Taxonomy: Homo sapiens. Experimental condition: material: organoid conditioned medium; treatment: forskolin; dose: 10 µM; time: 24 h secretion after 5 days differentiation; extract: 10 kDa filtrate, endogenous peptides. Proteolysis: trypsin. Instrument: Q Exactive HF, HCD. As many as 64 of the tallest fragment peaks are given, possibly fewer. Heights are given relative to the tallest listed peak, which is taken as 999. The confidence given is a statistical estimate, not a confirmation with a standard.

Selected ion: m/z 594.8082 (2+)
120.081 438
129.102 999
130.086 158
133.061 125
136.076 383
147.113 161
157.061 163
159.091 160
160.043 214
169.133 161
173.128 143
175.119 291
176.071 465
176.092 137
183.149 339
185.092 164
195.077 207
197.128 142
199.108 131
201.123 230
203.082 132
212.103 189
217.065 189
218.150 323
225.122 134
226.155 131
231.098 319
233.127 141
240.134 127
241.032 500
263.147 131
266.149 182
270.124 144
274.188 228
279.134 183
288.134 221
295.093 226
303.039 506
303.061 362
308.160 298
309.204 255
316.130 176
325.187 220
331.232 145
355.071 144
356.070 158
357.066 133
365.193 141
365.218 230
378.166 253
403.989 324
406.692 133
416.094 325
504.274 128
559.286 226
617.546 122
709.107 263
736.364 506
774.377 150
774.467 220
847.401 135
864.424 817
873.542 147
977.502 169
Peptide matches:
1) NPIQTMTEVR (prob. 0.99)
Molecular formula: C49H85N15O17S | Backbone bonds with an ion: 6 of 9 | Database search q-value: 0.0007 | Observed mass: 1187.602 Da | Specificity: one end was not made by the enzyme
Marked peaks:
- y7, 864.424
- y6, 736.364
- b3-NH3, 308.160
- y1, 175.119
- y2, 274.188
- b3, 325.187
- b2-NH3, 195.077
- b2, 212.103
- y8, 977.502
- y7-NH3, 847.401
- y4, 504.274